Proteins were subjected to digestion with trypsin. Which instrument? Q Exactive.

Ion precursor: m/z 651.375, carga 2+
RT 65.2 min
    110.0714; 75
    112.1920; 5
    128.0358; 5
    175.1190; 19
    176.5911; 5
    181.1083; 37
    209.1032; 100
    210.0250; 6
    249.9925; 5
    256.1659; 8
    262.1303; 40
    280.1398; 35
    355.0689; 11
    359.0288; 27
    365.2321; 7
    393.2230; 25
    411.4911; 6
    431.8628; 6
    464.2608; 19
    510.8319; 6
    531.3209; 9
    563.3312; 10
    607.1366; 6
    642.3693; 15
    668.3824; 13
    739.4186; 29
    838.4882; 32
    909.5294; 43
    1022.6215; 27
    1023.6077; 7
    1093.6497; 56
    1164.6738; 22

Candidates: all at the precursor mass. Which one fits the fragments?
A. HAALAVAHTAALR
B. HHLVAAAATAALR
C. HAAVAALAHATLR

A, sequence HAALAVAHTAALR. The counts of b and y ions that match are 14 for A, 3 for B and 7 for C.

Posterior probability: 99%
Annotated peaks: {"immonium H": 110.07, "y1": 175.12, "a2": 181.11, "b2": 209.10, "int AAL": 256.17, "b3-H2O": 262.13, "b3": 280.14, "a4": 365.23, "b4": 393.22, "b5": 464.26, "y5": 531.32, "b6": 563.33, "prec-H2O 2+": 642.37, "y6": 668.38, "y7": 739.42, "y8": 838.49, "y9": 909.53, "y10": 1022.62, "y11": 1093.65, "y12": 1164.67}